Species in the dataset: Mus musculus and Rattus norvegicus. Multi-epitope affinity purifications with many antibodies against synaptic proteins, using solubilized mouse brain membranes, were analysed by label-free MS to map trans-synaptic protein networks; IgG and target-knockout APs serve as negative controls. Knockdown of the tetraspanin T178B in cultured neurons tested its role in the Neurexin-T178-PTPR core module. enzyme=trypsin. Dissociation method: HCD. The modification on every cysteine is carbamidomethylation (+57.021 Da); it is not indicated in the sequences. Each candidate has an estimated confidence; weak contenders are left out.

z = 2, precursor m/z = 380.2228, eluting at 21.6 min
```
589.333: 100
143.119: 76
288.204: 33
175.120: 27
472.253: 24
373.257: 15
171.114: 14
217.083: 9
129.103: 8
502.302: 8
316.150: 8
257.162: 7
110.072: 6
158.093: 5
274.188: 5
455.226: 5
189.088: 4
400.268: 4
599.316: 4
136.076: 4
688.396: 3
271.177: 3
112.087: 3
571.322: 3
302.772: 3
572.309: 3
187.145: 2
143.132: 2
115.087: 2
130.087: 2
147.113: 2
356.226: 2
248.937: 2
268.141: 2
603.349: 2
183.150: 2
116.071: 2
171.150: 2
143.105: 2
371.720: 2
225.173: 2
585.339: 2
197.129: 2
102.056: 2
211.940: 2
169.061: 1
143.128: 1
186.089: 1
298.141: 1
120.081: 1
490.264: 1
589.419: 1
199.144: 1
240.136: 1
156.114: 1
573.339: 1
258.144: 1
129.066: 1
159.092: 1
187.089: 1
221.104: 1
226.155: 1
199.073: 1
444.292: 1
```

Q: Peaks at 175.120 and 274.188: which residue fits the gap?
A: They sit 99.068 apart, and that matches valine (V) (residue mass 99.068).

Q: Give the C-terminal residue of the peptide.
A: R = arginine.

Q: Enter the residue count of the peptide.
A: Length: 7 residues.

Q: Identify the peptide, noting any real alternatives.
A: {"AVSEVVR": 0.99}

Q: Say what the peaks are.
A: 102.056 [imm(E)] | 112.087 [imm(R-NH3)] | 143.119 [a2] | 158.093 [y1-NH3] | 171.114 [b2] | 171.150 [internal VV-CO] | 175.120 [y1] | 189.088 [internal SE-CO] | 199.073 [internal SE-H2O] | 199.144 [internal VV] | 217.083 [internal SE] | 240.136 [b3-H2O] | 257.162 [y2-NH3] | 258.144 [b3] | 274.188 [y2] | 298.141 [internal VSE-H2O] | 316.150 [internal VSE] | 356.226 [y3-NH3] | 373.257 [y3] | 502.302 [y4] | 571.322 [y5-H2O] | 572.309 [y5-NH3] | 589.333 [y5] | 688.396 [y6]

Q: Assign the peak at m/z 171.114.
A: m/z 171.114 = b2; the first 2 residues (AV), charge 1+.